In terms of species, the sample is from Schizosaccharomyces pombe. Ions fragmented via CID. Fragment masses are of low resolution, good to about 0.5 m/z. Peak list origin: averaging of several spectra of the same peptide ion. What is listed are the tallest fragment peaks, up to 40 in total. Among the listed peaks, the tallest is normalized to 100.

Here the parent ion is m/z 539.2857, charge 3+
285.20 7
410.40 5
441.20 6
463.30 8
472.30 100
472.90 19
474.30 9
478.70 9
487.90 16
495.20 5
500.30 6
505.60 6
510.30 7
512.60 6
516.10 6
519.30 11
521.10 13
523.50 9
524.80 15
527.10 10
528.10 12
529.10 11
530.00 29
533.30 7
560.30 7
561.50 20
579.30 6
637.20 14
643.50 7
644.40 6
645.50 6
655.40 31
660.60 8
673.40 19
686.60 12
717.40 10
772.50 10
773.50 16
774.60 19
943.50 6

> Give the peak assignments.
y4 474.30
y5 561.50
y6 660.60
y7 717.40
y9 943.50
y9 2+ 472.30
y11 2+ 579.30
y13 2+ 686.60
b5 560.30
b6 673.40
b9 2+ 478.70
y6-NH3 643.50
y9-H2O 2+ 463.30
b6-H2O 655.40
b10-H2O 2+ 519.30

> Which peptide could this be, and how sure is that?
DETLTIPEGVSVDIK
Conf.: secure